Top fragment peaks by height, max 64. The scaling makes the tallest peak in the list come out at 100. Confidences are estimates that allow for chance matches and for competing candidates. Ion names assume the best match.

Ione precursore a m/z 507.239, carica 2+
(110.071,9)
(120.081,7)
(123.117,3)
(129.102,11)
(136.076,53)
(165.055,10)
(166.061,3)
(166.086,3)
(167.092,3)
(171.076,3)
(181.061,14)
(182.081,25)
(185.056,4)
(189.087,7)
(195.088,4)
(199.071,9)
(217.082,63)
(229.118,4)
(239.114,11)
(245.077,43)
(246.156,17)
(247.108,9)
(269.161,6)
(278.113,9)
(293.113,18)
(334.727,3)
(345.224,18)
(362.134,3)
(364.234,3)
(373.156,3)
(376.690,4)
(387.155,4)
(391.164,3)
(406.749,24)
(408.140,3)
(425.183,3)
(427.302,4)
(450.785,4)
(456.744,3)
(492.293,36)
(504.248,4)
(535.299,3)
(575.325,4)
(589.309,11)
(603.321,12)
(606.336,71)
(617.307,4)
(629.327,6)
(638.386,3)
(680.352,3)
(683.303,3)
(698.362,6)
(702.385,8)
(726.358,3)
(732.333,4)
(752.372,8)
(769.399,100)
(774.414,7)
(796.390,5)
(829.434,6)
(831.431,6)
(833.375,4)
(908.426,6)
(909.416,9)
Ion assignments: 120.081 -> immonium F, 136.076 -> immonium Y, 217.082 -> a2, 245.077 -> b2, 246.156 -> y2, 278.113 -> YN internal, 293.113 -> EY internal, 345.224 -> y3, 376.690 -> y6-NH3²⁺, 408.140 -> b3, 425.183 -> YNF internal, 492.293 -> y4, 589.309 -> y5-NH3, 606.336 -> y5, 752.372 -> y6-NH3, 769.399 -> y6
Proposed sequence: DEYNFVRA
Reliability: 0.99
Mods: none
Formula: C45H64N12O15
Calculated mass: 1012.4614 Da
Matched intensity: 61%
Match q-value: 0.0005
Neutral mass: 1012.463 Da
Order not shown by the fragments: D1-E2, R7-A8

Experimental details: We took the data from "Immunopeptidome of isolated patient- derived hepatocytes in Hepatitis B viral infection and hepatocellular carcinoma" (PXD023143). This one is from Homo sapiens. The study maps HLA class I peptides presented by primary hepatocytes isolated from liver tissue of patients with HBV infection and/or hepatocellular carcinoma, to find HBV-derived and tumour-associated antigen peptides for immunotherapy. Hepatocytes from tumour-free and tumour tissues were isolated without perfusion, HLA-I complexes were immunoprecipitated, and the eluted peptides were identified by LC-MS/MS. Sample details: extract: HLA-I bound peptides (immunoprecipitation). The peptides were not produced by a protease digestion step. Instrument = Orbitrap Fusion Lumos; fragmentation = HCD.